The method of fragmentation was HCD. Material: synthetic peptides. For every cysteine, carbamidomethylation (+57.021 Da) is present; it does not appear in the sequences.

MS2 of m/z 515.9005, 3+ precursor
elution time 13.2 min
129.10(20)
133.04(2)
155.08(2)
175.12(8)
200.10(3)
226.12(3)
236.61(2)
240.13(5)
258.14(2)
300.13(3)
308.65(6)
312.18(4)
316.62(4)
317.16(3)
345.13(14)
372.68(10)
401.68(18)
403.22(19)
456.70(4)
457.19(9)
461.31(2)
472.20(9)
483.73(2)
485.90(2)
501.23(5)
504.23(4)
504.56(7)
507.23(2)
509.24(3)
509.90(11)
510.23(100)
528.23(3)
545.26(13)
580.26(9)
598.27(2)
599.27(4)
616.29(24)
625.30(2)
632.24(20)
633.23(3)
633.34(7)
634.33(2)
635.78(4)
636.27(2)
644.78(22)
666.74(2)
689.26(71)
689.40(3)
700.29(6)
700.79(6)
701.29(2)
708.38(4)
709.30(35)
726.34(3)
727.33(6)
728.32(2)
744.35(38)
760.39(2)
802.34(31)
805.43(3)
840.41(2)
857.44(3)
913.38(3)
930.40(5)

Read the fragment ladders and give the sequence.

The neutral mass calculated from the precursor m/z 515.9005 and charge 3+ is 1544.680 Da.

y-ion series, C-terminus onward, starting at 19.018 (water plus a proton):
y1 175.12: +156.10 = R
y2 312.18: +137.06 = H
y3 472.20: +160.02 = C(+57.02)
y4 632.24: +160.04 = C(+57.02)
y5 689.26: +57.02 = G
y6 802.34: +113.08 = L/I
y7 930.40: +128.06 = Q
Delta mass, final y ion to intact peptide (MH+): 615.29 = a stretch of undetermined residues

b ions, from the N-terminus, starting at a proton (1.007):
b2 258.14: +257.13 = a gap (could be A + W, or E + K, or R + T, in either order)
b ion 545.26: +287.12 = a gap (could be T + W, in either order)
b ion 616.29: +71.03 = A
b ion 744.35: +128.06 = Q
b ion 857.44: +113.09 = L/I

Together the steps give <257.13><287.12>AQLGCCHR, with each open stretch written as its mass. L stands for leucine or isoleucine, which have the same mass.

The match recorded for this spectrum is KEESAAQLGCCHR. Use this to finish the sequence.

Gap 257.13 -> KE (257.138)
Gap 287.12 -> ESA (287.112)
Total: 1544.682 Da calculated, 1544.680 Da from the precursor.

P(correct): 99%
Ion assignments: imm. C(cam) at 133.04, y1 at 175.12, internal-AQ at 200.10, y3++ at 236.61, b2-H2O at 240.13, b2 at 258.14, b6-NH3++ at 300.13, b6++ at 308.65, y2 at 312.18, y4++ at 316.62, y5++ at 345.13, b7++ at 372.68, y6++ at 401.68, b4-NH3 at 457.19, y3 at 472.20, y8++ at 501.23, p-H2O+++ at 509.90, p-NH3+++ at 510.23, b5-NH3 at 528.23, b5 at 545.26, y10++ at 580.26, b6-NH3 at 599.27, b6 at 616.29, y4 at 632.24, y11-H2O++ at 635.78, y11-NH3++ at 636.27, y11++ at 644.78, y5 at 689.26, y12-H2O++ at 700.29, y12-NH3++ at 700.79, y12++ at 709.30, b7-H2O at 726.34, b7-NH3 at 727.33, b7 at 744.35, y6 at 802.34, b8-NH3 at 840.41, b8 at 857.44, y7-NH3 at 913.38, y7 at 930.40